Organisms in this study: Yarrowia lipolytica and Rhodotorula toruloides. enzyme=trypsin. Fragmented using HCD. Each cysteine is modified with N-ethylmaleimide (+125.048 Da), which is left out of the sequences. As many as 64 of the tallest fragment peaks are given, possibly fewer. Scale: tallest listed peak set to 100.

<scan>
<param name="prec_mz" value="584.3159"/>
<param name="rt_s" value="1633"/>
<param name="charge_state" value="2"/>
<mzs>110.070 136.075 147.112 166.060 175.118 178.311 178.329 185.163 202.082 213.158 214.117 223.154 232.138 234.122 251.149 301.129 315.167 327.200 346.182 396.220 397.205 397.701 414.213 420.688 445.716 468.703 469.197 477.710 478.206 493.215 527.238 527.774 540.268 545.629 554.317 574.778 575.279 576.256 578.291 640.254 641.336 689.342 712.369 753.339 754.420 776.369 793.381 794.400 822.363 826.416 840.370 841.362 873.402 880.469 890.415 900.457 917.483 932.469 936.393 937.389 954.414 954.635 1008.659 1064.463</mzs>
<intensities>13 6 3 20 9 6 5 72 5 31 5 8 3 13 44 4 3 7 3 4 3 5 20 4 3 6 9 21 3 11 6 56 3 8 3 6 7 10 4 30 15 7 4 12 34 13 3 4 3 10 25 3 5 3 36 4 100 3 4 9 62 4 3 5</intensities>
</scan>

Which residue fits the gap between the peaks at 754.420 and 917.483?
Observed difference: 163.063. Matching residue: tyrosine (Y). Residue mass: 163.063.

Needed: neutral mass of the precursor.
The m/z less the proton mass (1.00728), all multiplied by 2, is 1166.617 Da.

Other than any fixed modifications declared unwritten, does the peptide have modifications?
None.

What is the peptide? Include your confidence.
IHYISEHIR (firm)

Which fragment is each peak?
  175.118 y1+
  641.336 y5+
  754.420 y6+
  917.483 y7+
  527.774 y8++
  251.149 b2+
  414.213 b3+
  900.457 y7-NH3+
  223.154 a2+
  110.070 immonium H
  136.075 immonium Y
Likely also present: LVNSLM[Oxidation]M[Oxidation]NGR/2 at m/z 583.79, with b2+ 213.158, y2+ 232.138, b3+ 327.200, y3+ 346.182, y4+ 493.215, y5+ 640.254, y6+ 753.339, y7+ 840.370, y8+ 954.414